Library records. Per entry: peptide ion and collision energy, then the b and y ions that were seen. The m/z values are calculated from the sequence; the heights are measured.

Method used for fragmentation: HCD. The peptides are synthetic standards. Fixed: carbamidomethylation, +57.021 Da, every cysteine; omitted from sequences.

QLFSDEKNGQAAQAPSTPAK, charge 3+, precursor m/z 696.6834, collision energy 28
<peaks>
147.113 6% = y1
242.150 33% = b2
300.671 15% = y6++
315.203 40% = y3
389.218 12% = b3
400.219 2% = y8++
416.250 6% = y4
503.282 2% = y5
510.243 8% = b9++
591.277 2% = b5
600.335 100% = y6
671.372 60% = y7
684.865 6% = y14++
709.339 2% = b13++
720.320 4% = b6
749.386 17% = y15++
799.431 38% = y8
806.900 12% = y16++
850.416 38% = y17++
870.468 38% = y9
923.950 90% = y18++
941.505 31% = y10
962.458 4% = b8
980.492 6% = y19++
1126.585 6% = y12
1240.628 6% = y13
</peaks>

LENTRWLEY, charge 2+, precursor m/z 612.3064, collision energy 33
<peaks>
182.081 62% = y1
243.134 57% = b2
307.666 2% = b5++
311.124 5% = y2
357.177 4% = b3
400.706 6% = b6++
457.248 3% = b7++
458.225 1% = b4
521.769 2% = b8++
610.287 1% = y4
614.326 36% = b5
766.388 13% = y5
800.405 66% = b6
867.436 18% = y6
913.489 45% = b7
981.479 100% = y7
1042.532 41% = b8
1110.521 31% = y8
</peaks>

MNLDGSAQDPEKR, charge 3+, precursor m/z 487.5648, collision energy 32
<peaks>
175.119 19% = y1
246.091 58% = b2
265.158 16% = y4++
303.214 34% = y2
322.672 2% = y5++
359.175 4% = b3
386.701 5% = y6++
422.220 19% = y7++
432.257 4% = y3
465.736 15% = y8++
494.246 62% = y9++
529.309 100% = y4
551.760 51% = y10++
608.302 29% = y11++
644.336 24% = y5
665.323 15% = y12++
772.395 19% = y6
843.432 14% = y7
930.464 4% = y8
987.485 12% = y9
1102.512 12% = y10
</peaks>

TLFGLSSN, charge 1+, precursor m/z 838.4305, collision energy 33
<peaks>
133.061 38% = y1
215.139 98% = b2
220.093 53% = y2
307.125 53% = y3
362.207 24% = b3
419.229 100% = b4
420.209 16% = y4
477.230 18% = y5
532.313 19% = b5
619.345 5% = b6
624.299 30% = y6
</peaks>

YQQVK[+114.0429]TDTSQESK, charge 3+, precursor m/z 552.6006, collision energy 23
<peaks>
147.113 3% = y1
234.145 14% = y2
289.643 1% = y5++
292.129 66% = b2
340.167 6% = y6++
363.187 4% = y3
381.201 27% = b5++
397.680 2% = y7++
420.188 28% = b3
431.725 10% = b6++
448.204 15% = y8++
489.238 35% = b7++
491.246 11% = y4
519.256 41% = b4
539.762 15% = b8++
569.273 71% = y9++
578.278 32% = y5
583.278 3% = b9++
618.807 37% = y10++
647.307 3% = b10++
679.326 51% = y6
682.836 100% = y11++
711.828 8% = b11++
746.866 17% = y12++
755.344 2% = b12++
761.394 12% = b5
794.353 36% = y7
862.442 2% = b6
895.400 48% = y8
977.469 3% = b7
1137.538 2% = y9
</peaks>

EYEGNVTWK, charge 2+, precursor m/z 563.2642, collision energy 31
<peaks>
147.113 42% = y1
333.192 48% = y2
434.240 66% = y3
533.308 20% = y4
647.351 11% = y5
704.373 100% = y6
833.415 75% = y7
</peaks>

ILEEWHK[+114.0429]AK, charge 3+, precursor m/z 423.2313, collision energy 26
<peaks>
147.113 9% = y1
218.150 8% = y2
227.175 8% = b2
299.177 4% = y4++
356.218 1% = b3
392.217 13% = y5++
456.738 12% = y6++
460.288 17% = y3
521.259 62% = y7++
577.801 100% = y8++
597.347 23% = y4
783.426 17% = y5
912.469 14% = y6
1041.511 4% = y7
</peaks>

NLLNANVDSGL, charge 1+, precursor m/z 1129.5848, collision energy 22
<peaks>
228.134 4% = b2
341.218 6% = b3
391.182 3% = y4
455.261 8% = b4
490.251 2% = y5
526.298 26% = b5
604.294 21% = y6
640.341 25% = b6
675.331 20% = y7
739.410 100% = b7
789.374 39% = y8
854.437 35% = b8
902.458 24% = y9
941.469 30% = b9
998.490 19% = b10
1015.542 3% = y10
</peaks>

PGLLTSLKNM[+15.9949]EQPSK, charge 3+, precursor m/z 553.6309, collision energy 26
<peaks>
147.113 10% = y1
155.081 38% = b2
234.145 3% = y2
268.166 45% = b3
331.198 28% = y3
381.250 20% = b4
405.758 1% = b8++
425.192 5% = y7++
459.256 5% = y4
462.779 2% = b9++
482.297 5% = b5
489.240 9% = y8++
536.297 3% = b10++
545.782 8% = y9++
569.329 5% = b6
588.299 5% = y5
589.298 24% = y10++
600.818 6% = b11++
639.822 82% = y11++
664.848 12% = b12++
682.413 5% = b7
696.364 71% = y12++
735.334 5% = y6
752.906 44% = y13++
756.890 3% = b14++
781.416 100% = y14++
810.508 3% = b8
849.377 17% = y7
977.472 4% = y8
</peaks>

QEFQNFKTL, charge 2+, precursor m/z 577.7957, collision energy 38
<peaks>
132.102 46% = y1
233.150 100% = y2
258.108 47% = b2
361.245 61% = y3
405.177 34% = b3
508.313 20% = y4
533.235 8% = b4
622.356 16% = y5
750.414 5% = y6
794.347 8% = b6
897.483 11% = y7
</peaks>

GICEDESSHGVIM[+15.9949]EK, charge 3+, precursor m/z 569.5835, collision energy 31
<peaks>
147.113 12% = y1
171.113 30% = b2
276.155 10% = y2
331.143 10% = b3
415.215 12% = y7++
423.191 20% = y3
458.731 5% = y8++
502.247 15% = y9++
536.275 18% = y4
566.769 15% = y10++
624.282 57% = y11++
635.343 5% = y5
688.804 41% = y12++
692.365 34% = y6
768.819 100% = y13++
829.424 14% = y7
916.456 9% = y8
1003.488 10% = y9
1132.530 4% = y10
1247.557 7% = y11
</peaks>

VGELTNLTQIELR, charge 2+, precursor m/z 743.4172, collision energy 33
<peaks>
157.097 36% = b2
175.119 21% = y1
286.140 84% = b3
288.203 35% = y2
399.224 12% = b4
417.246 27% = y3
500.271 4% = b5
530.330 22% = y4
614.314 4% = b6
658.388 29% = y5
727.398 4% = b7
759.436 100% = y6
872.520 40% = y7
986.563 63% = y8
1069.589 4% = b10
1087.611 75% = y9
1200.695 16% = y10
1329.737 2% = y11
1386.759 5% = y12
</peaks>

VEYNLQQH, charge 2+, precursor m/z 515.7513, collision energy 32
<peaks>
156.077 39% = y1
229.118 100% = b2
284.135 33% = y2
401.696 5% = y6++
412.194 28% = y3
525.278 35% = y4
639.321 49% = y5
802.384 91% = y6
931.427 23% = y7
</peaks>